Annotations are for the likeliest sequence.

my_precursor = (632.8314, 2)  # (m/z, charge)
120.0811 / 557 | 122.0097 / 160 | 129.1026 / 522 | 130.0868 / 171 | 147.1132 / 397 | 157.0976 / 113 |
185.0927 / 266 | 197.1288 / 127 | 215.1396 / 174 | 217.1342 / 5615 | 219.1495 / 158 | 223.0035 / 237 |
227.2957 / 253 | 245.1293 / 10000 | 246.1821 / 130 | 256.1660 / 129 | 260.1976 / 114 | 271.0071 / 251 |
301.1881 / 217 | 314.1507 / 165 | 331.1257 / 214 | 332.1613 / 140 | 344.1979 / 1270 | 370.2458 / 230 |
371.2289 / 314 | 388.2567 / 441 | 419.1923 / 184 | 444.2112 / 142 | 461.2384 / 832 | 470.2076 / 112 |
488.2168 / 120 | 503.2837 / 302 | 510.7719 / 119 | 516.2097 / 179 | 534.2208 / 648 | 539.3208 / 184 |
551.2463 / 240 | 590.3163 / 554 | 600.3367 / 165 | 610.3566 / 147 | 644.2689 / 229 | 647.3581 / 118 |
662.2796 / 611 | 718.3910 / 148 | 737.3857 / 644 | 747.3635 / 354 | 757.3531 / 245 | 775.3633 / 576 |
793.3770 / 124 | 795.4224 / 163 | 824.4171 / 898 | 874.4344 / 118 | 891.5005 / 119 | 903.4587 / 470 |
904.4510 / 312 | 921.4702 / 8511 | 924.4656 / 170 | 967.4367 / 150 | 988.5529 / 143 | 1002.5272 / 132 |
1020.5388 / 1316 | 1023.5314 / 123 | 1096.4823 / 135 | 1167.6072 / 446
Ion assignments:
147.1132 y(1) +K
260.1976 y(2) +L
388.2567 y(3) +Q
503.2837 y(4) +D
590.3163 y(5) +S
737.3857 y(6) +F
824.4171 y(7) +S
921.4702 y(8) +P
461.2384 y(8)^2+
1020.5388 y(9) +V
510.7719 y(9)^2+
1167.6072 y(10) +F
245.1293 b(2) +PF
344.1979 b(3) +V
129.1026 y(1)-H2O
130.0868 y(1)-NH3
370.2458 y(3)-H2O
371.2289 y(3)-NH3
903.4587 y(8)-H2O
904.4510 y(8)-NH3
1002.5272 y(9)-H2O
217.1342 a(2)
157.0976 int PS-CO
185.0927 int PS
197.1288 int VP
314.1507 int PSF-H2O
331.1257 int SDQ
332.1613 int PSF
419.1923 int PSFS
444.2112 int SDQL
534.2208 int PSFSD
662.2796 int PSFSDQ
120.0811 immonium F
Ranked matches:
* PFVPSFSDQLK, 99%
Modifications: none | Formula: C60H89N13O17 | Precursor error: -1.3 ppm | Explained intensity: 86% | Bonds covered: 10 of 10 | Taxon: Arabidopsis thaliana | Residues the ladder does not order: none

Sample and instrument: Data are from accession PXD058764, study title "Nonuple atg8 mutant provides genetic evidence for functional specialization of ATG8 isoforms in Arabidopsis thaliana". The sample was obtained from Arabidopsis thaliana. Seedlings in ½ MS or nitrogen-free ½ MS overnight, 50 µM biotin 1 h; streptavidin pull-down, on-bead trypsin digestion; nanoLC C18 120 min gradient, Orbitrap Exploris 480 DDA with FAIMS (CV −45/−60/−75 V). Recorded for this sample: strain: Col-0; material: seedlings, 7-day-old; extract: streptavidin pull-down of biotinylated proteins, on-bead trypsin digest. Protease for the digest: trypsin. Fragment spectra were generated by HCD and measured on Orbitrap Exploris 480.